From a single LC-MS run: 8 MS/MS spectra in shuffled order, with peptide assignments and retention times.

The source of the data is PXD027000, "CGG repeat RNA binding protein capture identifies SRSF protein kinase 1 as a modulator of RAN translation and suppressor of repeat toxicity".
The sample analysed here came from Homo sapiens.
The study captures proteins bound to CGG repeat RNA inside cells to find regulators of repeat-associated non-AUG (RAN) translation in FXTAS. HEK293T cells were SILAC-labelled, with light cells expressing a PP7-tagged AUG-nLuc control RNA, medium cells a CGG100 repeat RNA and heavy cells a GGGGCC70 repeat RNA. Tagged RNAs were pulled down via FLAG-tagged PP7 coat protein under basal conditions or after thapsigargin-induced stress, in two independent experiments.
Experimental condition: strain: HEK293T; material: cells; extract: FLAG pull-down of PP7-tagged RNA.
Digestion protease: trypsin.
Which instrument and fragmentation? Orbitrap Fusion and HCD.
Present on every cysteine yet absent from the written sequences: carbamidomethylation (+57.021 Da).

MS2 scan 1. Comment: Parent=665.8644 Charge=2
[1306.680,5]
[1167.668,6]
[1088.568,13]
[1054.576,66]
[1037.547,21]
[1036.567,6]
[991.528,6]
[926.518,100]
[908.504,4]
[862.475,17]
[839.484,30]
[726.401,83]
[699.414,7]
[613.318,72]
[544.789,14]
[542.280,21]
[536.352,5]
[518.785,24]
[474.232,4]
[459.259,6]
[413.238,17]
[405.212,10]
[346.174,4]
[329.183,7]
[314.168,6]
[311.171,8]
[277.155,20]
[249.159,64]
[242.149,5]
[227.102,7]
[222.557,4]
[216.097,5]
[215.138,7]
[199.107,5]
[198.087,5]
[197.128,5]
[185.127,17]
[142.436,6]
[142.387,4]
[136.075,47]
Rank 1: YLQSLLAEVER(+10)
Confidence: 99%
Identified fragments:
  185.127 y1
  314.168 y2
  413.238 y3
  542.280 y4
  613.318 y5
  726.401 y6
  839.484 y7
  926.518 y8
  1054.576 y9
  1167.668 y10
  277.155 b2
  405.212 b3
  908.504 y8-H2O
  1036.567 y9-H2O
  1037.547 y9-NH3
  518.785 y9-H2O++
  474.232 b4-H2O
  249.159 a2
  198.087 int(QS-H2O)
  216.097 int(QS)
  242.149 int(LQ)
  311.171 int(LQS-H2O)
  329.183 int(LQS)
  136.075 imm(Y)
Recorded at 141.8 min

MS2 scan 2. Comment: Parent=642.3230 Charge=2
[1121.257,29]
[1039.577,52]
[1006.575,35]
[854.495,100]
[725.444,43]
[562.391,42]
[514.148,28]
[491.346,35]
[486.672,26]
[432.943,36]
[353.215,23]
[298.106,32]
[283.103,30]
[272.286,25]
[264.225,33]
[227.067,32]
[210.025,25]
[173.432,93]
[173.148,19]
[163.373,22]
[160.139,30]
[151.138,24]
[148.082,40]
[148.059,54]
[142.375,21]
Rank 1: EDGQEYAQVIK(+4)
Confidence: 99%
Identified fragments:
  151.138 y1
  264.225 y2
  491.346 y4
  562.391 y5
  725.444 y6
  854.495 y7
  1039.577 y9
  227.067 b2-H2O
Recorded at 93.4 min

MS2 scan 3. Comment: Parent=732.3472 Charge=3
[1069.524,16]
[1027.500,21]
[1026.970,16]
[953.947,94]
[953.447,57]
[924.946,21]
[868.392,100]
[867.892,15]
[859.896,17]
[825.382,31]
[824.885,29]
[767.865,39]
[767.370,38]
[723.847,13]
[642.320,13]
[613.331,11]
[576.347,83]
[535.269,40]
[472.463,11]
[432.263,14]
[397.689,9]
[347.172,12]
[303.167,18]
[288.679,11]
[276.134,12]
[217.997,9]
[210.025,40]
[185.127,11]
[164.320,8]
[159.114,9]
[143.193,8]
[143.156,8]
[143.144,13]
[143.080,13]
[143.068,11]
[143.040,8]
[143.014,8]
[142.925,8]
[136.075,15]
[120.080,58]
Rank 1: AAFGISDSYVDGSSFDPQR(+10)R(+10)
Confidence: 99%
Identified fragments:
  185.127 y1
  576.347 y4
  288.679 y4++
  1069.524 y9
  535.269 y9++
  642.320 y11++
  723.847 y12++
  767.370 y13++
  824.885 y14++
  868.392 y15++
  924.946 y16++
  953.447 y17++
  1026.970 y18++
  143.080 b2
  347.172 b4
  859.896 y15-NH3++
  276.134 int(AFG)
  120.080 imm(F)
  136.075 imm(Y)
  767.865 y13++ M+1
  825.382 y14++ M+1
  953.947 y17++ M+1
Recorded at 124.4 min

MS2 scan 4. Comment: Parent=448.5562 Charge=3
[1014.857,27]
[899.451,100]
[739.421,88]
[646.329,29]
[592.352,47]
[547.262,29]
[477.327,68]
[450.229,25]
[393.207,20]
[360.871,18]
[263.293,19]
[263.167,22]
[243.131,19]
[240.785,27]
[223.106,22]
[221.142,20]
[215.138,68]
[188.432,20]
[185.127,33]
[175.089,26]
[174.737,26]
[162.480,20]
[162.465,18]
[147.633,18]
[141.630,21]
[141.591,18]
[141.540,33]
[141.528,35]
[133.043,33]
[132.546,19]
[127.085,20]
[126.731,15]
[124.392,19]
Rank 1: LEAMCFDGVK(+8)R(+10)
Confidence: 99%
Identified fragments:
  185.127 y1
  477.327 y4
  592.352 y5
  739.421 y6
  899.451 y7
  450.229 y7++
  243.131 b2
  215.138 a2
  133.043 imm(C(cam))
Recorded at 93.0 min

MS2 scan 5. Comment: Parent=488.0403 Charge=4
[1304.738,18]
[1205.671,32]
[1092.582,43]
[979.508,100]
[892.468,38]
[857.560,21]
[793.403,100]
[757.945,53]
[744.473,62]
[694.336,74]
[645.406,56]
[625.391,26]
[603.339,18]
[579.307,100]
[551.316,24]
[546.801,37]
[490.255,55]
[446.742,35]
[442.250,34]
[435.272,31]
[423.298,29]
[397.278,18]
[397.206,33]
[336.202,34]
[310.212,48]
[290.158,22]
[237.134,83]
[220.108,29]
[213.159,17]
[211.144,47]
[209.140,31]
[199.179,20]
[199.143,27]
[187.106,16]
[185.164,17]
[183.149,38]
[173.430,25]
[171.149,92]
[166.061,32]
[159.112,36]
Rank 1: VVVHPLVLLSVVDHFNR(+6)
Confidence: 99%
Identified fragments:
  442.250 y3
  579.307 y4
  290.158 y4++
  694.336 y5
  793.403 y6
  397.206 y6++
  892.468 y7
  446.742 y7++
  979.508 y8
  490.255 y8++
  1092.582 y9
  546.801 y9++
  1205.671 y10
  603.339 y10++
  1304.738 y11
  757.945 y13++
  551.316 y14+++
  199.143 b2
  435.272 b4
  645.406 b6
  744.473 b7
  857.560 b8
  171.149 a2
  159.112 int(SV-CO)
  183.149 int(PL-CO)
  185.164 int(LV-CO)
  187.106 int(SV)
  209.140 int(VH-CO)
  211.144 int(PL)
  213.159 int(LV)
  237.134 int(VH)
  310.212 int(PLV)
  336.202 int(VVH)
  423.298 int(PLVL)
Recorded at 146.3 min

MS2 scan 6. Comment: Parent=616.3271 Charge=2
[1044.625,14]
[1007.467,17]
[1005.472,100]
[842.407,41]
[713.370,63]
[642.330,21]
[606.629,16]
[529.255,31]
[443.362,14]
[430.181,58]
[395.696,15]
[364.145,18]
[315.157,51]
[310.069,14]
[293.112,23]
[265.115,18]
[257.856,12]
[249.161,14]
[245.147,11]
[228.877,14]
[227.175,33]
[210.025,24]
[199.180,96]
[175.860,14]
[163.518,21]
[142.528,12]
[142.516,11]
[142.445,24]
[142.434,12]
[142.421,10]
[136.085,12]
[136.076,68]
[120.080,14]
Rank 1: LLYEALVDCK(+8)
Confidence: 99%
Identified fragments:
  315.157 y2
  430.181 y3
  529.255 y4
  642.330 y5
  713.370 y6
  842.407 y7
  1005.472 y8
  227.175 b2
  199.180 a2
  265.115 int(YE-CO)
  293.112 int(YE)
  364.145 int(YEA)
  136.076 imm(Y)
Recorded at 128.3 min

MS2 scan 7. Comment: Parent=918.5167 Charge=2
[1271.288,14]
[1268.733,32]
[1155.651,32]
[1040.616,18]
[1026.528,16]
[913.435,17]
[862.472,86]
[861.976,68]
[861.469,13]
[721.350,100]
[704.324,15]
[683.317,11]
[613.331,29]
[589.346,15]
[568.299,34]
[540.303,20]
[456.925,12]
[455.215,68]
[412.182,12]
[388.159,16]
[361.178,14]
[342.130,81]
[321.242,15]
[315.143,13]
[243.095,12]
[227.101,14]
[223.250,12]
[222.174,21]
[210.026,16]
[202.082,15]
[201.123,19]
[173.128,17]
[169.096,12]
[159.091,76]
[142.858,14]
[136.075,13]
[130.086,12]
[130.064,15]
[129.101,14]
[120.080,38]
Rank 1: IPDEIIDMVK(+4)EEVVAK(+4)
Confidence: 99%
Identified fragments:
  222.174 y2
  321.242 y3
  1040.616 y9
  1155.651 y10
  1268.733 y11
  861.976 y15++
  455.215 b4
  568.299 b5
  1026.528 b9
  540.303 a5
  342.130 int(PDE)
  862.472 y15++ M+1
Recorded at 147.7 min

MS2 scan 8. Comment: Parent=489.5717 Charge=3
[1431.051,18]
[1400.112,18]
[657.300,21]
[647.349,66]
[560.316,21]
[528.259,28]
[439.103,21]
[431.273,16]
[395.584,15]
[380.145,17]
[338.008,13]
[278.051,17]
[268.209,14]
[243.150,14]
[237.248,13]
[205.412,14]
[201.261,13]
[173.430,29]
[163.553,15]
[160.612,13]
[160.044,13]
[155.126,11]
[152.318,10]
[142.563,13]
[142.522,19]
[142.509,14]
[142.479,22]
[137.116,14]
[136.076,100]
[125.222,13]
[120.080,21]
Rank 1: K(+8)FEDEYSEYLK(+8)
Confidence: 99%
Identified fragments:
  155.126 y1
  268.209 y2
  431.273 y3
  560.316 y4
  647.349 y5
  528.259 b4
  657.300 b5
  137.116 y1-H2O
  380.145 int(EYS)
  120.080 imm(F)
  136.076 imm(Y)
Recorded at 104.7 min